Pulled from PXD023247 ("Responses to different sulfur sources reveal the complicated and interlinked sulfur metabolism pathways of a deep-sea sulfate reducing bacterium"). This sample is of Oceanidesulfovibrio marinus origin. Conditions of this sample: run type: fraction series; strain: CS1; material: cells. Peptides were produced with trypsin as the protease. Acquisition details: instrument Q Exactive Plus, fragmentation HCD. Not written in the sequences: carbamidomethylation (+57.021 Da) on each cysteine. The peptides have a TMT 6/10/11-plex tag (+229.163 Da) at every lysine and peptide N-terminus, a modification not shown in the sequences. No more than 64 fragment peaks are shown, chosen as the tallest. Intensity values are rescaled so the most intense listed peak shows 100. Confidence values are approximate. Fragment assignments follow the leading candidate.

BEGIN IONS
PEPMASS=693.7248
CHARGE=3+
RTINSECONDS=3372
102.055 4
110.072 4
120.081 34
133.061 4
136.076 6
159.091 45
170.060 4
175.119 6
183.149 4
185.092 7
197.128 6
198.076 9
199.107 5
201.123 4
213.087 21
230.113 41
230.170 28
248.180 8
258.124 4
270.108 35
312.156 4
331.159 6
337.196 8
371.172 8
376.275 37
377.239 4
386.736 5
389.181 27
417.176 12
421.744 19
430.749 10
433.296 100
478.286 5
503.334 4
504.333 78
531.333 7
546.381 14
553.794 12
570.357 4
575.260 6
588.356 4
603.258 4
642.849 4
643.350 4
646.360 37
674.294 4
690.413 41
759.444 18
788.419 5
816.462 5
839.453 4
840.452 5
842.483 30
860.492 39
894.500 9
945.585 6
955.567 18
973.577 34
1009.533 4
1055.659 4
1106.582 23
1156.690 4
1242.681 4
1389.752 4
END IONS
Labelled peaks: y1 +K 376.275, y2 +G 433.296, y3 +A 504.333, y4 +W 690.413, y6 +GF 894.500, y7 +D 1009.533, y8 +P 1106.582, y8²⁺ 553.794, b3 +TSI 531.333, b4 +D 646.360, b5 +I 759.444, b6 +T 860.492, b7 +L 973.577, b10 +PDG 1242.681, b11 +F 1389.752, y4-NH3²⁺ 337.196, b6-H2O 842.483, b7-H2O 955.567, a3 503.334, a7 945.585, int PD-CO 185.092, int SI 201.123, int PD 213.087, int WA 258.124, int PDG 270.108, int PDGF 417.176, int PDGFW 603.258, int PDGFWA 674.294, Imm-F 120.081, Imm-W 159.091, tag ion 230.170
Best hit: TSIDITLPDGFWAGK (confident)
Modified residues: only the fixed ones | Molecular formula: C91[13C]8H153N19[15N]2O27 | Calculated monoisotopic mass: 2078.1454 Da | Error: +3.5 ppm | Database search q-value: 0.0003 | Order not fixed by the main ion series: T1-I3